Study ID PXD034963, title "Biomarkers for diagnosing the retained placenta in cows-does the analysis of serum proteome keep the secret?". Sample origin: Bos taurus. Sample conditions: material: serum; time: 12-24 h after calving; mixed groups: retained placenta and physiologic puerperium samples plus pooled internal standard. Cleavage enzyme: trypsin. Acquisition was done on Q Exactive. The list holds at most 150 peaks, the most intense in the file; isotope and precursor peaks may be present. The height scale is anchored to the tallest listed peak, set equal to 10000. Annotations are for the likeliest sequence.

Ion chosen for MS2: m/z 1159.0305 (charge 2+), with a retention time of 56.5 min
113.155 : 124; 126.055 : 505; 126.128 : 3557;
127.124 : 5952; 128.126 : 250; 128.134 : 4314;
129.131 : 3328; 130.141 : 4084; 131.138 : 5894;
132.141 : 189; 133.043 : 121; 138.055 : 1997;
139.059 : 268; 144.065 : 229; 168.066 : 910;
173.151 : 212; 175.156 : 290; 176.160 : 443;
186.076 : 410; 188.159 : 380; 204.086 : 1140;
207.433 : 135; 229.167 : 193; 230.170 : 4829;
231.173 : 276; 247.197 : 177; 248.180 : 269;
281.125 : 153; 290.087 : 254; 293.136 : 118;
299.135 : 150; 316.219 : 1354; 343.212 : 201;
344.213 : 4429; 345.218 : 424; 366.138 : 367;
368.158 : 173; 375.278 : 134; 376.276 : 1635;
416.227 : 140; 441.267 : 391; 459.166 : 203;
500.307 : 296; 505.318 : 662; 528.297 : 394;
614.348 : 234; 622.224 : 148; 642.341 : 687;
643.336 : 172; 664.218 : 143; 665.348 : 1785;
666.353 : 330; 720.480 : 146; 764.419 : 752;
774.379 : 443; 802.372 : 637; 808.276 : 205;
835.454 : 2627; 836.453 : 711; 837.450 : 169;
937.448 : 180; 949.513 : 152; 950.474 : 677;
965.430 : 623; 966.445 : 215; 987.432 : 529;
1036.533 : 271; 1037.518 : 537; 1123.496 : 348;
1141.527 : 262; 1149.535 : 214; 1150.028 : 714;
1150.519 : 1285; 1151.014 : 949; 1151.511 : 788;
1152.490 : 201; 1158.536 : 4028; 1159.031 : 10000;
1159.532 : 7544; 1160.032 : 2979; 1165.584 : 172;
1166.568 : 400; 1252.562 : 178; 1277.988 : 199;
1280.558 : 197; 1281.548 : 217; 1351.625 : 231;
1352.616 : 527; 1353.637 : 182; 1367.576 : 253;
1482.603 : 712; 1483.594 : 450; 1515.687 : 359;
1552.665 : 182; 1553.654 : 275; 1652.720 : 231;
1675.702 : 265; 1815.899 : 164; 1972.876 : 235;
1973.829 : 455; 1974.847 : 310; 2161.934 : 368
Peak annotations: 126.128 reporter ion | 127.124 reporter ion | 128.126 reporter ion | 128.134 reporter ion | 129.131 reporter ion | 130.141 reporter ion | 131.138 reporter ion | 132.141 reporter ion isotope | 133.043 imm C(cam) | 230.170 cleaved tag | 231.173 cleaved tag isotope | 281.125 int(PSN-H2O) | 299.135 int(PSN) | 316.219 a(1) | 344.213 b(1) | 345.218 b(1) isotope | 376.276 y(1) | 441.267 b(2) | 459.166 int(PSNC[+57.0215]) | 500.307 a(3) | 505.318 y(2) | 528.297 b(3) | 614.348 a(4) | 642.341 b(4) | 665.348 y(3) | 666.353 y(3) isotope | 764.419 y(4) | 774.379 a(5) | 802.372 b(5) | 835.454 y(5) | 836.453 y(5) isotope | 837.450 y(5) 2nd isotope | 950.474 y(6) | 965.430 b(6) | 987.432 y(15)++ | 1037.518 y(7) | 1149.535 y(8)-NH3 | 1150.028 p-H2O++ | 1150.519 p-NH3++ | 1151.014 p-NH3++ isotope | 1151.511 p-NH3++ 2nd isotope | 1159.031 p++ | 1159.532 p++ isotope | 1160.032 p++ 2nd isotope | 1166.568 y(8) | 1280.558 b(9) | 1352.616 y(10) | 1367.576 b(10) | 1482.603 b(11) | 1515.687 y(11) | 1553.654 b(12) | 1652.720 b(13) | 1675.702 y(12) | 1973.829 y(15) | 1974.847 y(15) isotope
Putative peptide: [+229.1629]-NPSNC[+57.0215]YGEESN[+0.9840]AVC[+57.0215]EK[+229.1629]
P(correct): 99%
Competing matches: n/a
Theoretical neutral mass: 2316.0404 Da
Bond coverage: 14 of 15
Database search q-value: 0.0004
Protein match: Alpha-2-macroglobulin (A2M, Q7SIH1)
Species: Bos taurus
Measured neutral mass: 2316.046 Da
Order not shown by the fragments: G7-E8